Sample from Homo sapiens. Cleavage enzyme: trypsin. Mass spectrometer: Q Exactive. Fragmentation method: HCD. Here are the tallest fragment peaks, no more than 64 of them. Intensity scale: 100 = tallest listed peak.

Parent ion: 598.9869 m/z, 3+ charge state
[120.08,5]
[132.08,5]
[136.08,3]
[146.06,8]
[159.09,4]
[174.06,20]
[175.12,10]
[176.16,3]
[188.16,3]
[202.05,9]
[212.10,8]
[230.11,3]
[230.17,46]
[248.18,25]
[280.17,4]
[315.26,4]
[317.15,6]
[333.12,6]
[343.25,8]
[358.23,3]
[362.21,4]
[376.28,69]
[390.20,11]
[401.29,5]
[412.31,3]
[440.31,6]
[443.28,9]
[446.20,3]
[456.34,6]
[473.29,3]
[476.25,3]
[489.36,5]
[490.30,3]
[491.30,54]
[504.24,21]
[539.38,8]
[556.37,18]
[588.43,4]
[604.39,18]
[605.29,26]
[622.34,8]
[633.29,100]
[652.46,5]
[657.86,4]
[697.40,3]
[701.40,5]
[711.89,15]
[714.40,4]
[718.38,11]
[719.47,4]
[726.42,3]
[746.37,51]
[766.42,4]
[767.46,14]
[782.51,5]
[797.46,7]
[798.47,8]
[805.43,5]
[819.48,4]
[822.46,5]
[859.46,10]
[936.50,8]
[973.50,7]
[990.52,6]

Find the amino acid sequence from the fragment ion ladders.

The precursor, m/z 598.9869 with charge state 3+, has neutral mass 1793.939 Da.

y ladder, read from the C-terminal end, beginning with water plus a proton (19.018):
y1 376.28: +357.26 = K(+229.16)
y2 491.30: +115.02 = D
y3 604.39: +113.09 = L/I
y? 822.46: +218.07 = perhaps A + M(+15.99), or M + S (order unknown)
y? 936.50: +114.04 = N
Gap from the last y ion to MH+: 858.45 = residues not identified by this step

Start at 1.007 (a proton) and follow the b series from the N-terminus:
b1 390.20: +389.19 = C(+57.02) with the terminal +229.16
b2 504.24: +114.04 = N
b3 633.29: +129.05 = E
b4 746.37: +113.08 = L/I
b5 859.46: +113.09 = L/I
b6 973.50: +114.04 = N

What the steps support is [+229.1629]-C[+57.0215]NELLN{218.07}LDK[+229.1629]; they leave the rest open. Any L could be I.

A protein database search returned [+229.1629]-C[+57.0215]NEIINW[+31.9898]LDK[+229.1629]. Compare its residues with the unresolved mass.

- W[+31.9898]: calculated 218.069, observed 218.07
Its calculated mass is 1793.939 Da, and the precursor gives 1793.939.

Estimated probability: 0.90
Marked peaks:
b3	633.29
y1	376.28
y2	491.30
b4	746.37
whole tag	230.17
a3	605.29
b2	504.24
y3	604.39
a4	718.38
b1	390.20
b5	859.46
y5	936.50
b6	973.50
internal-NW[+31.9898]	333.12
y4-NH3	805.43
y4	822.46
a1	362.21
Imm-W	159.09
a2	476.25
y2-H2O	473.29
internal-INW[+31.9898]	446.20